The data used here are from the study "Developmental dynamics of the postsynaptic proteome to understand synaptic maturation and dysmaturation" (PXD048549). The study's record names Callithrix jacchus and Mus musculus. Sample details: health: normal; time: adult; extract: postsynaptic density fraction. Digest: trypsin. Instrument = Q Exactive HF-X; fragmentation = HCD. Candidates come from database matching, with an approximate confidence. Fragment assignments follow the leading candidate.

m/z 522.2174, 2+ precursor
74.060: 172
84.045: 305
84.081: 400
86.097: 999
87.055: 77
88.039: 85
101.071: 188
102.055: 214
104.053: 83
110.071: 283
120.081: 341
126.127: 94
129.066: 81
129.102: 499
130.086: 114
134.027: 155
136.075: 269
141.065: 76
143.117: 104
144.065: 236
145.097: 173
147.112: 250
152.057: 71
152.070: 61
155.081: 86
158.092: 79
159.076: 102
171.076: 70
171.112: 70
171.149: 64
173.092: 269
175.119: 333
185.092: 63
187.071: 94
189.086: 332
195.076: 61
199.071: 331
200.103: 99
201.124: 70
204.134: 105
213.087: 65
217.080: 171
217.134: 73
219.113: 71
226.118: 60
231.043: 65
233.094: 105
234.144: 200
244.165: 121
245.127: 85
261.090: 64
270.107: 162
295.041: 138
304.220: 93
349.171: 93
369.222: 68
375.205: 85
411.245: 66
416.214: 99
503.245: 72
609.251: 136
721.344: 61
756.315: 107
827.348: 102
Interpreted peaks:
129.10: y1-H2O
84.08: immonium K-NH3
120.08: immonium F
189.09: a2
199.07: b2-H2O
147.11: y1
234.14: y2
74.06: immonium T
217.08: b2
270.11: b3-H2O
609.25: y5
130.09: y1-NH3
756.32: y6
827.35: y7
349.17: y3
88.04: a1
Plausible peptides:
#1 DTAFC[+58.0055]VDSK [0.90]
Elemental formula: C43H66N10O18S
Precursor mass error: -7.2 ppm
Bonds covered: 6 of 8
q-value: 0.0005
Measured neutral mass: 1042.420 Da